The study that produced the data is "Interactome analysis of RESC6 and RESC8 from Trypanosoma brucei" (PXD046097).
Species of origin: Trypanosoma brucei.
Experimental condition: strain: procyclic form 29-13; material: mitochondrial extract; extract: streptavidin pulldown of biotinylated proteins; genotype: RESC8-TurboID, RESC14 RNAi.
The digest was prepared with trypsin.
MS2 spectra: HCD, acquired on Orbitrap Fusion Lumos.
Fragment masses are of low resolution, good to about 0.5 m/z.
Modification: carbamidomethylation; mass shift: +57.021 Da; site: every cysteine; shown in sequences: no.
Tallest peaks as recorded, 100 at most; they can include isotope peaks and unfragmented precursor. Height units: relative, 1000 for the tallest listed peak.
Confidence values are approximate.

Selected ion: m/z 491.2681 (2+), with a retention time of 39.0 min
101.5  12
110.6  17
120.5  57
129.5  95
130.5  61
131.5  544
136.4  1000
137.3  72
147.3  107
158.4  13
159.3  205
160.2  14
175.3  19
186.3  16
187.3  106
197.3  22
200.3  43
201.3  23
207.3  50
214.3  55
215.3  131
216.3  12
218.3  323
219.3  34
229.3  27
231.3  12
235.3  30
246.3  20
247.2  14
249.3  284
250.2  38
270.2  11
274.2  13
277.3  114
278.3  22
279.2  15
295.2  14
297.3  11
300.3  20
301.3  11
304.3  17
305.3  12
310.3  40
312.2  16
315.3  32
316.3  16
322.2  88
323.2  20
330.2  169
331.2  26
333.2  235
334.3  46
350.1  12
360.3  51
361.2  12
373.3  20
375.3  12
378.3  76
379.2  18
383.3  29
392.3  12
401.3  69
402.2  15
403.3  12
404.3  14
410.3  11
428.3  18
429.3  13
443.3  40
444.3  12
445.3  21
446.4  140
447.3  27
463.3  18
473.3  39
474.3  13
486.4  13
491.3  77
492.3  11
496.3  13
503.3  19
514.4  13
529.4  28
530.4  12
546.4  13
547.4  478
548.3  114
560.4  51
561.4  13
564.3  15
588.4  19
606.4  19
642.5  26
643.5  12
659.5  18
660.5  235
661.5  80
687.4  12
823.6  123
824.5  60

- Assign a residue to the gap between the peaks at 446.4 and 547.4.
  It works out to 101.0, which fits threonine (T) (residue mass 101.0).

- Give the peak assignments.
  147.3: y1
218.3: y2
333.2: y3
446.4: y4
547.4: y5
660.5: y6
823.6: y7
159.3: b2
322.2: b3
200.3: y2-H2O
315.3: y3-H2O
529.4: y5-H2O
642.5: y6-H2O
136.4: Y immonium
447.3: y4 iso1
548.3: y5 iso1
661.5: y6 iso1
824.5: y7 iso1

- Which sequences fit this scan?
  1) SAYITLDAK, near certain, 99%

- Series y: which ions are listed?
  y1, y2, y3, y4, y5, y6 and y7.

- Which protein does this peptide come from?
  Putative enoyl-CoA reductase (ENCR, Q57ZC7), residues 53 to 61.

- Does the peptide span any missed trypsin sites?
  No, none.